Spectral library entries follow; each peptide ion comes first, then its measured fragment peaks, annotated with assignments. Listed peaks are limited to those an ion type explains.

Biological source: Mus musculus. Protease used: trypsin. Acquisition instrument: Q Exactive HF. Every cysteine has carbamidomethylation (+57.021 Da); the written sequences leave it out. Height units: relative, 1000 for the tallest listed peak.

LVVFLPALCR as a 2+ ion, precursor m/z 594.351
975.544, 405 = y8 | 876.482, 458 = y7 | 729.407, 260 = y6 | 616.324, 1000 = y5 | 599.294, 120 = y5-17 | 519.272, 66 = y4 | 448.231, 24 = y3 | 442.212, 19 = PALC internal |
431.211, 42 = y3-17 | 360.225, 93 = VFL internal | 346.214, 16 = VVF internal | 335.152, 21 = y2 | 318.123, 86 = y2-17 | 312.229, 135 = b3 | 308.666, 14 = y5^2 | 282.180, 73 = LPA internal |
274.123, 20 = LC internal | 261.160, 78 = FL internal | 247.145, 210 = VF internal | 233.166, 65 = FL-28 internal | 219.150, 170 = VF-28 internal | 213.160, 500 = b2 | 211.145, 19 = LP internal | 199.144, 86 = VV internal |
185.165, 585 = a2 | 183.150, 17 = LP-28 internal | 175.119, 193 = y1 | 171.149, 93 = VV-28 internal | 169.097, 89 = PA internal | 158.093, 41 = y1-17 | 141.102, 42 = PA-28 internal | 120.081, 305 = imm F
Match confidence: firm